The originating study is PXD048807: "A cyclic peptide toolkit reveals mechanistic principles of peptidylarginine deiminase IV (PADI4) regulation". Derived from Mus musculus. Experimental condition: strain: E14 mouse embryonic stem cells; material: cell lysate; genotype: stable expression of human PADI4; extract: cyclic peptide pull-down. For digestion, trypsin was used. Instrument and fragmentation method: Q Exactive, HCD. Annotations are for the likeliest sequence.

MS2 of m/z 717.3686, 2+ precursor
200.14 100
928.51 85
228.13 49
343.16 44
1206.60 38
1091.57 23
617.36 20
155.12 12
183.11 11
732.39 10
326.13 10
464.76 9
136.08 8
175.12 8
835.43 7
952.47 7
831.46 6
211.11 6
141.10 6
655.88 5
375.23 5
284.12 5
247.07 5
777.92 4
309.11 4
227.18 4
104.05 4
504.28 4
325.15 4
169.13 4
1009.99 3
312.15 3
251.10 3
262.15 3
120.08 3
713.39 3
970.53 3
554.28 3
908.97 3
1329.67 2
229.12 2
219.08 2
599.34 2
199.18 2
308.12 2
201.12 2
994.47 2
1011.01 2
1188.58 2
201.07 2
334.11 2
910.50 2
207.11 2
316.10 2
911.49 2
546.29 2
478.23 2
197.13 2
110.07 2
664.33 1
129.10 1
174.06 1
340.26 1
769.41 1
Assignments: y_1 175.12, y_2 262.15, y_3 375.23, y_4 504.28, y_5 617.36, y_6 732.39, y_7 831.46, y_8 928.51, y_8^2+ 464.76, y_9 1091.57, y_9^2+ 546.29, y_10 1206.60, b_2 228.13, b_3 343.16, y_8-H2O 910.50, y_8-NH3 911.49, y_10-H2O 1188.58, b_2-NH3 211.11, b_3-H2O 325.15, b_3-NH3 326.13, a_2 200.14, internal PV-CO 169.13, internal IS-H2O 183.11, internal PV 197.13, internal IS 201.12, internal ID 229.12, internal PVD 312.15, internal PVDLE 554.28, Y immonium 136.08
Putative peptide: NIDYPVDLEISR
ID confidence: 99%
PTMs: none | Monoisotopic mass: 1432.7198 Da | Error: +2.0 ppm | Matched intensity: 81% | Bond coverage: 10 of 11 | Neutral mass: 1432.723 Da | Residues the ladder does not order: N1-I2